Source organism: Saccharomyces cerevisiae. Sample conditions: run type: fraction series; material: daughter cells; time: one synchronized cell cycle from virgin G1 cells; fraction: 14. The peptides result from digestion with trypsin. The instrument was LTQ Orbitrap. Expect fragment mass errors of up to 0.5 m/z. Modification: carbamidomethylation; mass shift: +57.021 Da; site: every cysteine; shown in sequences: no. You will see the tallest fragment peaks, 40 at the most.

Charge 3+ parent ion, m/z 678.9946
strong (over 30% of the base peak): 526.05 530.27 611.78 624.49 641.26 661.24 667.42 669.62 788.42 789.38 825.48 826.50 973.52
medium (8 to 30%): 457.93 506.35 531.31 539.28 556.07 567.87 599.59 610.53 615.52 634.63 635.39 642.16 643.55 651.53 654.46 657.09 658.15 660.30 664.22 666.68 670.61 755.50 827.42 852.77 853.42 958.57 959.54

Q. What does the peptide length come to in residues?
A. 19 residues in total.

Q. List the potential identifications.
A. SDKDHIAFYGIFDGHGGAK 99%

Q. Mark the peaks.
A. 457.93 is b8(2+); 526.05 is y6; 539.28 is b9(2+); 567.87 is b10(2+); 611.78 is y17(3+); 615.52 is b11-H2O(2+); 624.49 is b11(2+); 641.26 is y7; 642.16 is y7 iso1; 755.50 is b13(2+); 788.42 is y8; 789.38 is y8 iso1; 852.77 is b15(2+) or y16(2+); 958.57 is y10; 959.54 is y10 iso1

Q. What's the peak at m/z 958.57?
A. You are looking at y10 at m/z 958.57, which corresponds to the last 10 residues (GIFDGHGGAK), charge 1+.